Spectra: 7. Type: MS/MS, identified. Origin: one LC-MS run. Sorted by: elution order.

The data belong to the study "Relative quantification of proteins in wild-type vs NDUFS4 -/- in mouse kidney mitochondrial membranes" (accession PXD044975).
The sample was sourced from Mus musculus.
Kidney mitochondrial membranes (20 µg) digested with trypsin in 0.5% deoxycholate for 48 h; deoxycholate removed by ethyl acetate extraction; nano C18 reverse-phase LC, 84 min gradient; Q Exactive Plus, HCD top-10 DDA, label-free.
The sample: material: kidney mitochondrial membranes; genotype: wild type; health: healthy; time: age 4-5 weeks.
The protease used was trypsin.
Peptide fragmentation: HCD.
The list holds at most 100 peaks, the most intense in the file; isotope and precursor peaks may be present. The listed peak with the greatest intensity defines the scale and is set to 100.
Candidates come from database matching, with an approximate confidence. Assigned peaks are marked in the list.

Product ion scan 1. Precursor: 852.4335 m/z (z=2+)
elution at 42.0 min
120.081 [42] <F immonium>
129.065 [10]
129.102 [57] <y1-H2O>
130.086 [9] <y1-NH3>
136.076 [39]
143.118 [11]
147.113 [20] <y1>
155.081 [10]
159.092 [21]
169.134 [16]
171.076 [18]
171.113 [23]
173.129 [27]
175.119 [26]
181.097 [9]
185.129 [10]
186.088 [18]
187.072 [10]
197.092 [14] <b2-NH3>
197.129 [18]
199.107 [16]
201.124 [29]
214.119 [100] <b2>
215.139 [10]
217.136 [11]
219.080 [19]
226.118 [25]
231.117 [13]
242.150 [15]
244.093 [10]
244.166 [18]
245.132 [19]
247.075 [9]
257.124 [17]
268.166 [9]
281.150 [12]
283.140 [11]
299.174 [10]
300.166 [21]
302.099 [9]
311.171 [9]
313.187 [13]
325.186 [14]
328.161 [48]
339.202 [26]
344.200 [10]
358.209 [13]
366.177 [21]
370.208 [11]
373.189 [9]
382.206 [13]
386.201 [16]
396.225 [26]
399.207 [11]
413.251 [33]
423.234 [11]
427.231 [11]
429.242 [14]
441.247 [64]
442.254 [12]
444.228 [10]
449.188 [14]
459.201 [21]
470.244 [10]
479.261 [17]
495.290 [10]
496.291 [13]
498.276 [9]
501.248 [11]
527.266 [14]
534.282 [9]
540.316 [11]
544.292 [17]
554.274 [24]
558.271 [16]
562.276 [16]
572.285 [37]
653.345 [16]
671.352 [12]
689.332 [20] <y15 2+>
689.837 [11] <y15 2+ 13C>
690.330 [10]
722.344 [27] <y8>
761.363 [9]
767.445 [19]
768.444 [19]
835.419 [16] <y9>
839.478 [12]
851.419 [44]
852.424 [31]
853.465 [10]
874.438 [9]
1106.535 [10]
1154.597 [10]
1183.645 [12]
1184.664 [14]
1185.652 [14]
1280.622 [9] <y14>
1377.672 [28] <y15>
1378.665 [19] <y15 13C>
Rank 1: VNIPTSGAEIGGAFGGEK
Assignment confidence: fairly high

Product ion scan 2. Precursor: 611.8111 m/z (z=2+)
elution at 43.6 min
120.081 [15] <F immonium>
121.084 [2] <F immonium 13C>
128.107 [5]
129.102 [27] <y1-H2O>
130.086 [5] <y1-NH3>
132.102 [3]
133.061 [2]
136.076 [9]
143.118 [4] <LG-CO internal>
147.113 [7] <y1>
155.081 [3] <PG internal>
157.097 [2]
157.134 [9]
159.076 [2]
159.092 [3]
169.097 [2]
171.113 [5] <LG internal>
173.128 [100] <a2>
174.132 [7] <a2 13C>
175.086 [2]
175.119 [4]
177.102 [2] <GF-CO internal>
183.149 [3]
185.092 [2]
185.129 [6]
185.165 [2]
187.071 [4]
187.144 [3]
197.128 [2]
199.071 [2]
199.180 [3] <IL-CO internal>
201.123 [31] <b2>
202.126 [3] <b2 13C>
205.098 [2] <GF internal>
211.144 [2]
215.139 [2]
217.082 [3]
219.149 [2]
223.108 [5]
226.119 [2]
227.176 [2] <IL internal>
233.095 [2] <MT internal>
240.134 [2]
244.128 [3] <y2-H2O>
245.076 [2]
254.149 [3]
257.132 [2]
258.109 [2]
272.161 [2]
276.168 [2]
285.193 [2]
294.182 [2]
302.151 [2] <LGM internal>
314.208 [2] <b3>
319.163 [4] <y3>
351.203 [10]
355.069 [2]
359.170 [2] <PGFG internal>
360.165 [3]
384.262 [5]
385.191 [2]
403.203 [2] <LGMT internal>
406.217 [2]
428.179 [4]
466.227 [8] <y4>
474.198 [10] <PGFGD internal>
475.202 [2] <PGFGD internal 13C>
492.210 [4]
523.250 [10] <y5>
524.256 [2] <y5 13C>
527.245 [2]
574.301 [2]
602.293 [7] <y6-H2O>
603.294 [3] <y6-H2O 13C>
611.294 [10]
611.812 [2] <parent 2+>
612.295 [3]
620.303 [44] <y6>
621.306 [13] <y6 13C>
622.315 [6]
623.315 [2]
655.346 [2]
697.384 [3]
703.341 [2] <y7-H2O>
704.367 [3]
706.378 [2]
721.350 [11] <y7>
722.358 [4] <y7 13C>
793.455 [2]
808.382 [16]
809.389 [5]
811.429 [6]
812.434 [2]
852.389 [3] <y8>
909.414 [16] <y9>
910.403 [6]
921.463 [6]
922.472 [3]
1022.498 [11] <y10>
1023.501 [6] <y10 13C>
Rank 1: SILGMTPGFGDK
Assignment confidence: high

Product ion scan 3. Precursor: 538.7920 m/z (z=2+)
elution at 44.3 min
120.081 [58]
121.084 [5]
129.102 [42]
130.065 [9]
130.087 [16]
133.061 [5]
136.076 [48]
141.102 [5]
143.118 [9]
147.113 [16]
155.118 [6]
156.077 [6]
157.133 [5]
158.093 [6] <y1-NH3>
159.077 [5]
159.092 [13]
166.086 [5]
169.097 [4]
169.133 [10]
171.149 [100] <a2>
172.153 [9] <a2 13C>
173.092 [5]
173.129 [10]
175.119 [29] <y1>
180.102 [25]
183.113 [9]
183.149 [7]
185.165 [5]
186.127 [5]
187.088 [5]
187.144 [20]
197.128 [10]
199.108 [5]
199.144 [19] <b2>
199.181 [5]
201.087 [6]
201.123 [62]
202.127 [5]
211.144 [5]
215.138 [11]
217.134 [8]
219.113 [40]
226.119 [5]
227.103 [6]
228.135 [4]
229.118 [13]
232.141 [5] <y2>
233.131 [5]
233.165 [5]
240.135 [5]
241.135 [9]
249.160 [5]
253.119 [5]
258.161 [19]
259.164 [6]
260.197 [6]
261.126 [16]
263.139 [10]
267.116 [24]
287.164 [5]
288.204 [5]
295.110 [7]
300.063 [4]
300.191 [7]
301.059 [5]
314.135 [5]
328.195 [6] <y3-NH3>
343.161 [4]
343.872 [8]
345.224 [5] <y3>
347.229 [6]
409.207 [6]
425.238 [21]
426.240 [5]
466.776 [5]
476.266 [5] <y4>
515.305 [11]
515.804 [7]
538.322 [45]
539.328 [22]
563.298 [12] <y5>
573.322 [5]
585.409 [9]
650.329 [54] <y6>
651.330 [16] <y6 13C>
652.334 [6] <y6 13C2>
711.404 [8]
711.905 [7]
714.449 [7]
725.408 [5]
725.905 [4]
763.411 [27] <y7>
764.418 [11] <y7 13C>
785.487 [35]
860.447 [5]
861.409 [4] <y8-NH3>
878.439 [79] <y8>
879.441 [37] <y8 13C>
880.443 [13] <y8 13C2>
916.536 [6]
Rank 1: VVN(deam)ISSMLGR
Assignment confidence: high

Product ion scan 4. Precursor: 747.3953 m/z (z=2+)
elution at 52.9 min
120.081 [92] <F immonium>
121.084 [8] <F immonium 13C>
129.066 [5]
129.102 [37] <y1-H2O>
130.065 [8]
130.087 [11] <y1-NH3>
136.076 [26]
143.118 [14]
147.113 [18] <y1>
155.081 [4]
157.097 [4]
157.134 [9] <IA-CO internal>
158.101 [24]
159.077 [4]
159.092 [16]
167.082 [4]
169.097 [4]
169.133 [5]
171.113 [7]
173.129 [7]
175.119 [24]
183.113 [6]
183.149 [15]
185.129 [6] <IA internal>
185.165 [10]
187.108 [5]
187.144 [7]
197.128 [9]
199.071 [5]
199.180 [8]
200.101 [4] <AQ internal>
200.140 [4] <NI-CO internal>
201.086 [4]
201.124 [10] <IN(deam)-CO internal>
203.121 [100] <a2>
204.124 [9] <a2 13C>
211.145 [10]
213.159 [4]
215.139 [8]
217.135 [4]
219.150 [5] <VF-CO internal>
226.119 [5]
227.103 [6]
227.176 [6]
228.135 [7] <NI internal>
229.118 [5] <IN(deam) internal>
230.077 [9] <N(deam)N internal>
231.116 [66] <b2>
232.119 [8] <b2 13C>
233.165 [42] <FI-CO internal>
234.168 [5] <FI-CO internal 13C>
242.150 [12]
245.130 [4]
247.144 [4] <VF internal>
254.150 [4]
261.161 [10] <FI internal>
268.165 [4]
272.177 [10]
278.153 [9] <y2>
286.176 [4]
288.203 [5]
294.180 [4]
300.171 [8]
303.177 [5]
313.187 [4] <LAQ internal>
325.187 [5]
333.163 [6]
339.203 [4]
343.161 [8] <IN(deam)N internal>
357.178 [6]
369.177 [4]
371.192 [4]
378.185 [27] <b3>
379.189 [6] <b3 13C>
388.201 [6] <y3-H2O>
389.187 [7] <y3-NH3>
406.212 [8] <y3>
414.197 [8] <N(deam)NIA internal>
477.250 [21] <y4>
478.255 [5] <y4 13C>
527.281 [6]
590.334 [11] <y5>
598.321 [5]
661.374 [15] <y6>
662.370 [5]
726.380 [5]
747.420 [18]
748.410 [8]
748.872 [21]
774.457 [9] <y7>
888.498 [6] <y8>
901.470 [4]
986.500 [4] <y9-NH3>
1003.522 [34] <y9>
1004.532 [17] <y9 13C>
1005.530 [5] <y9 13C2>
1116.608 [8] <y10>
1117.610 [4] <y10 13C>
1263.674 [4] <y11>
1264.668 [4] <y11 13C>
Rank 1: MVFIN(deam)NIALAQMK
Assignment confidence: fairly high

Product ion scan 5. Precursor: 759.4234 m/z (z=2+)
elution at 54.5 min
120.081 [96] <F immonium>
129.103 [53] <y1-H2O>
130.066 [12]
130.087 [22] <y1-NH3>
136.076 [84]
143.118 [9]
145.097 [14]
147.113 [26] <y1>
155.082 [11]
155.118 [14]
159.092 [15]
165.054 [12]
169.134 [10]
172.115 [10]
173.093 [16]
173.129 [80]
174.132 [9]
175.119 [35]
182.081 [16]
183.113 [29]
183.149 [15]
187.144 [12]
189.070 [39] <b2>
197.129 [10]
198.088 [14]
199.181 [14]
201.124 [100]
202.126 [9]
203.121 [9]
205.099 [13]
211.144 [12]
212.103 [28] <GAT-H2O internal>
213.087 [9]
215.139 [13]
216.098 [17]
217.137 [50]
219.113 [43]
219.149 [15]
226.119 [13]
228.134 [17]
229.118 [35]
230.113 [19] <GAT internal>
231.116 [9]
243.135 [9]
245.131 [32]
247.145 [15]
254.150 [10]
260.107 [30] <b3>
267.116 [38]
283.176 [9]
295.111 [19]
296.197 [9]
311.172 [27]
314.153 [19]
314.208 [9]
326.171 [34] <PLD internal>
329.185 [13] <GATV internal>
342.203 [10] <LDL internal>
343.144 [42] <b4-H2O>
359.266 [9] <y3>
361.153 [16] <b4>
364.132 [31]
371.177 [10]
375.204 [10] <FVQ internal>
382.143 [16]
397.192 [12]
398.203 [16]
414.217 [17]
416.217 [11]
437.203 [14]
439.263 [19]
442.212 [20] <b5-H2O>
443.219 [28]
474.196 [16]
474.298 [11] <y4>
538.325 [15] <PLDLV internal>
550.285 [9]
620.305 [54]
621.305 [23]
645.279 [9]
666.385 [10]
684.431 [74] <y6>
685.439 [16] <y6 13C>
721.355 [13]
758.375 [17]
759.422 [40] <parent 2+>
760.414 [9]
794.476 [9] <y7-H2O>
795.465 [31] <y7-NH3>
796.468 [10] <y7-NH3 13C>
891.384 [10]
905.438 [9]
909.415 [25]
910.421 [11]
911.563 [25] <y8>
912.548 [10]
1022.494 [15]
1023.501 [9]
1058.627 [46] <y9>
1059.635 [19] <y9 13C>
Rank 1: MGATVFVQPLDLVK
Assignment confidence: high

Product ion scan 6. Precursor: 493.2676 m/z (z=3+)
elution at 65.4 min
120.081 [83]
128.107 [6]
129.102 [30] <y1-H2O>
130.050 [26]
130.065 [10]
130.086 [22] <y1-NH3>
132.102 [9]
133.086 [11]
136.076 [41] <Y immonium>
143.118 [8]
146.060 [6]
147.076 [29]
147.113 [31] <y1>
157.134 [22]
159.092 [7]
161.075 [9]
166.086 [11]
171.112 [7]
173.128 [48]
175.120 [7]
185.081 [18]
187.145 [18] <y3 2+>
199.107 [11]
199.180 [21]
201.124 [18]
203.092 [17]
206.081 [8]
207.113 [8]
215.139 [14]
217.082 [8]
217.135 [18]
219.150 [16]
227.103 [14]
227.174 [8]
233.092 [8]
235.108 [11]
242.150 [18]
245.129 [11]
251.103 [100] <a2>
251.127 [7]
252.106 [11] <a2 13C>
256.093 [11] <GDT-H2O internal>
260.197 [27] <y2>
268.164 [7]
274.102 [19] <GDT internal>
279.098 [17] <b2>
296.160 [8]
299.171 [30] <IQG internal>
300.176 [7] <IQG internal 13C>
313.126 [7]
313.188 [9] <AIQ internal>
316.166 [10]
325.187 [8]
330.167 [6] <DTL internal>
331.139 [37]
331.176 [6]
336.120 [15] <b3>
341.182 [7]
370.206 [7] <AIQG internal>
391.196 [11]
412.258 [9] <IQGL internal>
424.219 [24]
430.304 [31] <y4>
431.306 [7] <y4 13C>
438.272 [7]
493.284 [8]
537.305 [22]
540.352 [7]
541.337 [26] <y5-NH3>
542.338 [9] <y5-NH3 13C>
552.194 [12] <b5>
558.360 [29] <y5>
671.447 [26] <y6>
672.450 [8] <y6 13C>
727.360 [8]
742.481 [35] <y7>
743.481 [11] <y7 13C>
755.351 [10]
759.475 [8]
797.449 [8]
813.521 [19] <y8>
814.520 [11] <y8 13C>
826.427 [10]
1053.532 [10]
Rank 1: DYGDTLAAIQGLLK
Assignment confidence: high

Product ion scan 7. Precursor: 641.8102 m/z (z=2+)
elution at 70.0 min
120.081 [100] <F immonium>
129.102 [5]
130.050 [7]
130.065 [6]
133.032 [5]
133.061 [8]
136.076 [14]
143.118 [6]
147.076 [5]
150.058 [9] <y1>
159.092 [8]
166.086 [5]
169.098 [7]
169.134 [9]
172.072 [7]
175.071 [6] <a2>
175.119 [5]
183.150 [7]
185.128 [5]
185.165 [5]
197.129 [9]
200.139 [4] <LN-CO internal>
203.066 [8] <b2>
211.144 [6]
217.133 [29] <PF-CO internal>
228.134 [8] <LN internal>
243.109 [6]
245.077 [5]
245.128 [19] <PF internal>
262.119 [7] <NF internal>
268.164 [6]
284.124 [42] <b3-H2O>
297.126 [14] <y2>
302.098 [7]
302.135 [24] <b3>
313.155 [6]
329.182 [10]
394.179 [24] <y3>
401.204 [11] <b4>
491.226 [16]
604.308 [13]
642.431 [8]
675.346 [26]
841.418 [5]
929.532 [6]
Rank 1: DSVVLNFNPFM
Assignment confidence: high